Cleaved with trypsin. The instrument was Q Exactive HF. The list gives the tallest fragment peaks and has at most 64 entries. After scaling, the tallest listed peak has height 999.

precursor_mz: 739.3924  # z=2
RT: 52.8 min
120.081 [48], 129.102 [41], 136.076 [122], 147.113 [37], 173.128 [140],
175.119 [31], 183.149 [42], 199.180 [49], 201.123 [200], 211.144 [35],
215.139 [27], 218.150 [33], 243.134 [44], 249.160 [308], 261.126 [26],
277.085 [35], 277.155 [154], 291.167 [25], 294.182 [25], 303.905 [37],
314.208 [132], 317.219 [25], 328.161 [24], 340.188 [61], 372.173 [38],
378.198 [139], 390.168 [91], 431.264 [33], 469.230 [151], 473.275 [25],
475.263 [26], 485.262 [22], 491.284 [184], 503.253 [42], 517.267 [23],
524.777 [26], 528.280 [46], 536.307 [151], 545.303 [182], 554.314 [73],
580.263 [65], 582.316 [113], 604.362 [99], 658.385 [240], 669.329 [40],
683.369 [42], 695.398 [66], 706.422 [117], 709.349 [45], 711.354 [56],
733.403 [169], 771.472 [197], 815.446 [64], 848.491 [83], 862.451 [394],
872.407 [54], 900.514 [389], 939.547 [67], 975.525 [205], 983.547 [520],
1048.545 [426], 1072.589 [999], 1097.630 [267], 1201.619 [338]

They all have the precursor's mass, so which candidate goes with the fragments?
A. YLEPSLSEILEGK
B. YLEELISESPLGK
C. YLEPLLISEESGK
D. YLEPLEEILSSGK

YLEPLEEILSSGK, listed as D.

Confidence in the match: 0.99
Fragment matches: 129.102 is y1-H2O | 136.076 is immonium Y | 147.113 is y1 | 173.128 is int LS-CO | 183.149 is int PL-CO | 201.123 is int LS | 211.144 is int PL | 215.139 is int LE-CO | 243.134 is int LE | 249.160 is a2 | 277.155 is b2 | 291.167 is y3 | 314.208 is int ILS | 340.188 is int LEP | 372.173 is int LEE | 378.198 is y4 | 469.230 is int EPLE | 473.275 is y5-H2O | 485.262 is int LEEI | 491.284 is y5 | 503.253 is b4 | 528.280 is y10-NH3²⁺ | 582.316 is int PLEEI | 604.362 is y6 | 695.398 is int PLEEIL | 733.403 is y7 | 862.451 is y8 | 975.525 is y9 | 1072.589 is y10 | 1201.619 is y11